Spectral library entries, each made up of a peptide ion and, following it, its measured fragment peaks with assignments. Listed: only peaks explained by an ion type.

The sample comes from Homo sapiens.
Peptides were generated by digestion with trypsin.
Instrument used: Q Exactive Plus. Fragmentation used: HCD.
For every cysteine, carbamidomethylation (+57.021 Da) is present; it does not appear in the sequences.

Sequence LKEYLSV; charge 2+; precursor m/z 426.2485
102.055	7	immonium E
118.087	100	y1
136.076	38	immonium Y
187.108	44	y2-H2O
205.118	100	y2
242.186	19	b2
353.220	7	b3-H2O
371.230	18	b3
406.198	11	internal-EYL
506.299	10	a4
534.292	23	b4
619.382	8	a5
647.378	11	b5
738.404	13	y6
Estimated confidence: 99%

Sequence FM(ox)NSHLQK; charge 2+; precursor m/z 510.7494
101.071	11	immonium Q
110.072	66	immonium H
120.081	100	immonium F
129.102	56	y1-H2O
130.086	24	y1-NH3
147.113	32	y1
231.113	14	b2-CH4SO
257.161	11	y2-H2O
258.145	16	y2-NH3
275.170	9	y2
295.111	7	b2
338.182	7	internal-SHL
339.141	17	internal-NSH
388.254	10	y3
437.215	6	y7^2
452.226	16	internal-NSHL
525.313	11	y4
569.246	10	b5-CH4SO
612.350	10	y5
709.361	7	y6-NH3
726.387	31	y6
746.329	7	b6
809.421	16	y7-CH4SO
873.420	7	y7
Estimated confidence: 90%

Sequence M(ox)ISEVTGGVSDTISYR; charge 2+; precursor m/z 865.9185
136.076	13	immonium Y
173.128	4	internal-IS-CO
175.119	16	y1
197.128	9	b2-CH4SO
201.123	6	internal-IS
217.082	10	internal-SE
233.132	100	a2
261.127	50	b2
284.161	6	b3-CH4SO
316.150	9	internal-SEV
330.145	6	b3-H2O
338.183	4	y2
348.158	22	b3
413.202	5	b4-CH4SO
417.196	4	internal-SEVT
425.214	13	y3
459.190	16	b4-H2O
477.201	19	b4
512.269	4	b5-CH4SO
538.299	4	y4
548.276	6	a5
576.269	5	b5
639.346	31	y5
754.375	6	y6
841.406	23	y7
940.470	7	y8
997.493	17	y9
1054.517	55	y10
1155.564	78	y11
1254.630	27	y12
1383.677	13	y13
1453.674	3	y14-NH3
1470.705	33	y14
Estimated confidence: 99%